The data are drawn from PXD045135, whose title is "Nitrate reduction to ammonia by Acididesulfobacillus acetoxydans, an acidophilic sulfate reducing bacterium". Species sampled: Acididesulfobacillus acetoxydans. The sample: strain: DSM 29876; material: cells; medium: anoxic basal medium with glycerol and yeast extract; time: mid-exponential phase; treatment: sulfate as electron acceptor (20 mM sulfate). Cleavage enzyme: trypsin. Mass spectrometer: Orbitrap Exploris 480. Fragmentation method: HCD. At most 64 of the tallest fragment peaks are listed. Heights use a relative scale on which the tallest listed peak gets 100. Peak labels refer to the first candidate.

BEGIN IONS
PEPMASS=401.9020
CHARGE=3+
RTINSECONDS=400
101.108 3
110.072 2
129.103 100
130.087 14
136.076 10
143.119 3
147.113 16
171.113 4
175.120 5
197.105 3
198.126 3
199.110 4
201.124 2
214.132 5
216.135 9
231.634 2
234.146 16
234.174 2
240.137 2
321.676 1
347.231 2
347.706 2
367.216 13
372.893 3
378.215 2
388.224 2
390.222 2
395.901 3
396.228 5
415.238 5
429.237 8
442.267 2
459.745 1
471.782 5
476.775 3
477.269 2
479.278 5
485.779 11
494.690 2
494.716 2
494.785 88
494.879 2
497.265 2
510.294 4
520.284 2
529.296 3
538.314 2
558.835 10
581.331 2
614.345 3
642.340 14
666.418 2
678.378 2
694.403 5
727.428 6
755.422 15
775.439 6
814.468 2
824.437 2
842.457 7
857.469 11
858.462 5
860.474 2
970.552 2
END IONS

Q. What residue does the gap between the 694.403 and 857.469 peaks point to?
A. The gap equals 163.066 and corresponds to tyrosine (Y), which has a residue mass of 163.063.

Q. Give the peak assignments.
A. y1 at 147.113; y2 at 234.146; y3 at 347.231; y4 at 510.294; y5 at 581.331; y7 at 775.439; y7++ at 388.224; y9++ at 494.785; y10++ at 558.835; y10+++ at 372.893; b2 at 216.135; b7 at 694.403; b7++ at 347.706; b8 at 857.469; b8++ at 429.237; b9 at 970.552; b9++ at 485.779; b10++ at 529.296; y1-H2O at 129.103; y1-NH3 at 130.087; b2-H2O at 198.126; b2-NH3 at 199.110; b9-H2O++ at 476.775; b9-NH3++ at 477.269; prec-H2O+++ at 395.901; prec-NH3+++ at 396.228; int LS at 201.124; int GR at 214.132; K immonium at 101.108; Y immonium at 136.076

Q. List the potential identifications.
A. SKGRPPAYLSK
P(correct): 99%
Lower-ranked matches: -